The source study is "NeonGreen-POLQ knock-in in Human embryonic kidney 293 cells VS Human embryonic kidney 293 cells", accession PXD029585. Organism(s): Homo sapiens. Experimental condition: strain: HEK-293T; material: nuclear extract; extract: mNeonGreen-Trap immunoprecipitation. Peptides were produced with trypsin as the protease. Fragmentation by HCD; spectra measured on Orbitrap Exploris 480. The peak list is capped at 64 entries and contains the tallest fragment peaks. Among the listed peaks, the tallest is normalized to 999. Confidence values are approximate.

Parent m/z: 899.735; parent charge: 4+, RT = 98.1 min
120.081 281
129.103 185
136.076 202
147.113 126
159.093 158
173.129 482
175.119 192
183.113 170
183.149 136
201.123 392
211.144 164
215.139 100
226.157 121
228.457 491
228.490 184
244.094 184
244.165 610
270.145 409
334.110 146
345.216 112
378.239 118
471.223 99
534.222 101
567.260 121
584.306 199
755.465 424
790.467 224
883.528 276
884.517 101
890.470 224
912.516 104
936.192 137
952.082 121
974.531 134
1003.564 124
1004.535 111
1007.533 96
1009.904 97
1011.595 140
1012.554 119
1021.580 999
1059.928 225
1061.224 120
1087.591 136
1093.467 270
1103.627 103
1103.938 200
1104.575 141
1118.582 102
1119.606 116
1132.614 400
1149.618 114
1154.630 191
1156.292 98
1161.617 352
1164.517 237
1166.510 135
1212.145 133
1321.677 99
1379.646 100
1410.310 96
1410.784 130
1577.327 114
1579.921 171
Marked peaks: {"147.113": "y1", "244.165": "y2", "345.216": "y3", "755.465": "y7", "378.239": "y7++", "883.528": "y9", "1011.595": "y10", "912.516": "y18++", "1021.580": "y29+++", "1059.928": "y30+++", "1132.614": "y32+++", "1161.617": "y33+++", "201.123": "b2", "534.222": "b5", "129.103": "y1-H2O", "226.157": "y2-H2O", "183.113": "b2-H2O", "270.145": "b3-H2O", "1012.554": "b18-H2O++", "1212.145": "b22-H2O++", "173.129": "a2", "183.149": "int PL-CO", "211.144": "int PL", "334.110": "int SMD"}
ID: LSSMDPAMLERLLSLDRLLASQGSQGAPLLSTPK
Est. probability: 90%
Could also be: -
Share of listed intensity explained: 51%
Cleavages seen: 11 of 33
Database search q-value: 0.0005
From protein: Kinesin-like protein KIF22 (KIF22, Q14807)
Residues: 432-465
Neutral mass: 3594.911 Da
Order taken from the database: S3-M4, P6-D16, R17-S24, G26-A27, P28-S31